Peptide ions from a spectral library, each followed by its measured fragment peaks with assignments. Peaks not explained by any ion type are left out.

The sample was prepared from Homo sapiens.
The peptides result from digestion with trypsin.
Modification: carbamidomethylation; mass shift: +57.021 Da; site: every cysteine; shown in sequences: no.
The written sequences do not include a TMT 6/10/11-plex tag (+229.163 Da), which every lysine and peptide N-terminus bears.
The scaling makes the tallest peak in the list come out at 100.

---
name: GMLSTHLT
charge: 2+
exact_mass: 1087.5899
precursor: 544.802
mz: [110.072,223.156,230.170,251.150,287.192,390.237,418.232,503.323,531.317,590.354,600.342,618.348,691.401,701.385,719.396]
intensity: [100.0,2.8,5.6,3.2,2.2,2.1,9.8,2.4,10.6,2.8,7.7,21.7,10.4,18.2,28.2]
ann: ["imm. H","int. HL-CO","intact tag","int. HL","b1","a2","b2","a3","b3","a4","b4-H2O","b4","a5","b5-H2O","b5"]
Assignment confidence: probable, 95%

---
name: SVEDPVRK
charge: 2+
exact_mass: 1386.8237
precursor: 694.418
mz: [230.170,289.207,317.202,353.231,364.752,376.275,388.275,416.270,515.347,517.319,532.375,545.314,631.450,642.330,660.340,685.417,685.909,710.486,711.470,728.498,826.499,843.525,856.461,972.569,1012.560]
intensity: [43.0,4.3,16.1,6.2,30.4,27.4,6.7,8.5,5.5,1.9,1.7,13.0,1.0,1.9,91.0,3.0,12.9,1.8,30.1,100.0,1.7,4.2,3.9,3.9,3.2]
ann: ["intact tag","a1","b1","int. PVR","y4^2","y1","a2","b2","y2-NH3","a3","y2","b3","y3","b4-H2O","b4","precursor-H2O^2","precursor-NH3^2","y4-H2O","y4-NH3","y4","y5-NH3","y5","b6","y6","b7"]
Assignment confidence: secure, 99%

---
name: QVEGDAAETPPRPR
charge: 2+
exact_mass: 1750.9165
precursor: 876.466
mz: [230.170,272.174,330.236,358.228,457.302,586.347,622.380,643.377,723.434,758.390,867.961,900.461,977.525,994.546,1029.514,1130.573,1577.803]
intensity: [100.0,23.7,33.1,66.1,35.8,22.3,25.0,6.7,11.4,68.5,30.2,11.7,7.9,32.4,28.0,9.6,9.7]
ann: ["intact tag","y2","a1","b1","b2","b3","y5","b4","y6","b5","precursor-NH3^2","b7","y9-NH3","y9","b8","b9","b13"]
Assignment confidence: secure, 99%

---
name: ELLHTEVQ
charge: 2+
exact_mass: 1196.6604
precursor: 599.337
mz: [110.071,147.077,230.171,231.097,246.143,359.214,361.724,403.243,472.296,557.387,585.380,722.442,934.522]
intensity: [100.0,21.6,23.3,18.1,11.7,12.9,15.6,14.4,48.8,5.2,80.3,5.7,4.4]
ann: ["imm. H","y1","intact tag","int. TE","y2","b1","b4^2","b5-H2O^2","b2","a3","b3","b4","b6-H2O"]
Assignment confidence: secure, 99%

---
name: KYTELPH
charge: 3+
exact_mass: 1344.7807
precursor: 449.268
mz: [102.055,110.072,136.076,138.067,156.077,230.170,235.119,253.130,294.217,375.749,417.269,426.273,481.790,490.794,547.339,587.431,750.496,952.585,980.575]
intensity: [7.7,89.6,4.6,1.2,77.0,27.8,49.2,28.8,3.6,8.2,6.9,25.1,4.2,100.0,10.0,1.5,1.2,3.5,7.1]
ann: ["imm. E","imm. H","imm. Y","y1-H2O","y1","intact tag","y2-H2O","y2","b1^2","b2^2","b3-H2O^2","b3^2","b4-H2O^2","b4^2","b5^2","b1","b2","a4","b4"]
Assignment confidence: probable, 95%

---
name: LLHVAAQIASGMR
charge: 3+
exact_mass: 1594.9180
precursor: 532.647
mz: [101.072,110.071,175.119,200.101,230.170,297.203,306.164,343.255,456.338,521.249,565.402,593.393,634.332,833.439,904.464]
intensity: [4.6,100.0,11.4,5.2,21.1,20.3,4.5,42.2,88.1,18.8,8.6,42.0,7.0,14.6,17.3]
ann: ["imm. Q","imm. H","y1","int. AQ","intact tag","b3^2","y2","b1","b2","y5","a3","b3","y6","y8","y9"]
Assignment confidence: secure, 99%